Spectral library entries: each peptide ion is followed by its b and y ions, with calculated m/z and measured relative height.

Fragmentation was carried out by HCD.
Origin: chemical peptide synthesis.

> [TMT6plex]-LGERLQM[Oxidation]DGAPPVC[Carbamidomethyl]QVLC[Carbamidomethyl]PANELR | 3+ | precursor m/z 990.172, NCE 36
175.119 34 y1
266.148 2 y4^2
288.203 30 y2
343.213 5 b4^2
343.254 16 b1
350.193 3 y6^2
400.276 3 b2
417.246 3 y3
463.785 6 b6^2
529.318 7 b3
531.289 4 y4
537.302 2 b7^2
594.816 42 b8^2
602.326 5 y5
623.327 15 b9^2
658.845 38 b10^2
699.378 66 y6
707.372 24 b11^2
755.898 4 b12^2
778.390 6 y13^2
798.503 2 b5
805.432 13 b13^2
826.916 100 y14^2
859.409 58 y7
862.435 8 y15^2
885.447 10 b14^2
926.562 14 b6
949.477 23 b15^2
972.493 81 y8
999.011 9 b16^2
1055.553 7 b17^2
1071.562 43 y9
1135.568 3 b18^2
1188.624 11 b8
1199.620 28 y10
1245.646 5 b9
1313.630 5 y23^2
1316.683 33 b10
1359.651 40 y11
1458.719 12 y12
1555.772 26 y13
1652.825 16 y14
1780.883 15 y16

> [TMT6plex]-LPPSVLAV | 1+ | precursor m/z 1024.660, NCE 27
343.254 19 b1
440.307 5 b2
585.361 1 y6
624.392 3 b4
682.413 100 y7
723.460 11 b5
836.544 11 b6
907.581 9 b7

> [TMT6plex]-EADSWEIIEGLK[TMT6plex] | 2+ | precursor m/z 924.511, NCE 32
359.213 35 b1
376.276 56 y1
430.250 16 b2
489.360 13 y2
545.277 100 b3
546.381 69 y3
632.309 21 b4
675.424 41 y4
788.508 38 y5
818.388 17 b5
901.592 24 y6
947.431 48 b6
1030.635 17 y7
1060.515 37 b7
1173.599 22 b8
1216.714 9 y8
1302.641 22 b9
1303.746 35 y9
1359.663 9 b10
1418.773 6 y10
1472.747 8 b11
1489.810 11 y11

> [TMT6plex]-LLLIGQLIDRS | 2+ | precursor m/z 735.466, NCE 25
262.151 100 y2
343.254 62 b1
377.178 8 y3
456.338 43 b2
490.262 6 y4
569.422 39 b3
603.346 3 y5
682.506 38 b4
682.945 69 b10^2
731.405 5 y6
739.528 7 b5
788.426 38 y7
867.586 8 b6
901.510 19 y8
980.671 7 b7
1014.594 20 y9
1093.755 5 b8
1127.678 27 y10
1208.782 30 b9

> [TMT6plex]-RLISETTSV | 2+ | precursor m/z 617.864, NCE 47
118.086 57 y1
205.118 89 y2
306.166 3 y3
350.239 31 b4^2
386.271 57 b1
414.761 100 b5^2
465.285 21 b6^2
499.355 14 b2
515.808 6 b7^2
559.324 3 b8^2
612.439 10 b3
699.471 12 b4
828.514 30 b5
929.562 5 b6

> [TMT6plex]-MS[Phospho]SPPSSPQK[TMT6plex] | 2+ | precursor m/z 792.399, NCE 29
361.211 38 b1
376.276 26 y1
485.282 14 y7^2
504.334 2 y2
528.209 24 b2
601.387 56 y3
615.241 25 b3
688.419 18 y4
712.294 3 b4
775.451 6 y5
872.504 20 y6
896.379 3 b6
969.557 100 y7
983.411 2 b7
1056.589 42 y8
1208.522 2 b9

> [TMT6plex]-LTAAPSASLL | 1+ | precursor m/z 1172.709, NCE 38
245.186 2 y2
343.254 40 b1
444.302 65 b2
515.339 100 b3
586.376 66 b4
587.340 5 y6
683.429 2 b5
770.461 8 b6
841.498 5 b7
928.530 5 b8

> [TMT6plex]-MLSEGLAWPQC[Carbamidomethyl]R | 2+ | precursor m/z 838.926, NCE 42
175.119 54 y1
335.150 14 y2
361.211 100 b1
474.295 43 b2
560.261 59 y4
561.327 24 b3
690.369 27 b4
746.340 18 y5
747.391 90 b5
817.377 12 y6
860.475 63 b6
931.512 46 b7
987.483 30 y8
1116.526 6 y9
1203.557 15 y10
1316.642 10 y11

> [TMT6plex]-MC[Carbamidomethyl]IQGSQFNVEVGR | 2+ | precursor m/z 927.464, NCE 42
175.119 55 y1
232.140 25 y2
331.209 58 y3
361.211 73 b1
460.251 14 y4
521.241 100 b2
559.320 10 y5
634.325 38 b3
673.363 7 y6
762.384 33 b4
819.405 17 b5
820.431 11 y7
906.438 16 b6
948.490 3 y8
1034.496 15 b7
1035.522 7 y9
1092.543 10 y10
1181.564 3 b8
1220.602 6 y11
1295.607 5 b9
1333.686 4 y12
1493.717 4 y13

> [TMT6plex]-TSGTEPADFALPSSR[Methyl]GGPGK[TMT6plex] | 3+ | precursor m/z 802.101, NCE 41
331.218 34 b1
376.276 12 y1
407.758 3 y6^2
418.250 20 b2
433.297 5 y2
475.271 18 b3
530.350 26 y3
543.317 21 y9^2
576.319 30 b4
587.371 17 y4
599.859 7 y10^2
635.377 4 y11^2
644.393 53 y5
705.362 100 b5
708.912 31 y12^2
766.425 4 y13^2
801.944 4 y14^2
850.470 18 y15^2
873.452 7 b7
914.991 3 y16^2
965.515 2 y17^2
988.478 56 b8
1037.542 3 y19^2
1085.626 30 y9
1135.547 10 b9
1198.711 6 y10
1206.584 13 b10
1269.748 8 y11
1319.668 4 b11
1416.816 6 y12
1531.843 3 y13
1602.880 2 y14
1699.933 8 y15

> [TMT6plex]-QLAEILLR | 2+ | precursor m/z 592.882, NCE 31
175.119 96 y1
288.203 7 y2
358.229 54 b1
401.287 5 y3
471.313 21 b2
514.371 54 y4
542.350 15 b3
643.414 13 y5
671.393 100 b4
714.451 30 y6
784.477 90 b5
827.535 52 y7
897.561 92 b6
1010.645 40 b7

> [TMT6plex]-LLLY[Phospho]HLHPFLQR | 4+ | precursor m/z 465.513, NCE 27
175.119 9 y1
303.178 7 y2
330.695 100 y5^2
343.254 11 b1
400.556 5 b7^3
416.262 27 y3
430.876 7 y9^3
456.338 24 b2
468.571 8 y10^3
475.259 20 b5^2
481.930 6 b9^3
524.296 7 y8^2
531.801 7 b6^2
563.330 19 y4
569.422 15 b3
600.331 45 b7^2
645.811 33 y9^2
660.383 16 y5
702.353 8 y10^2
812.452 4 b4
1062.595 9 b6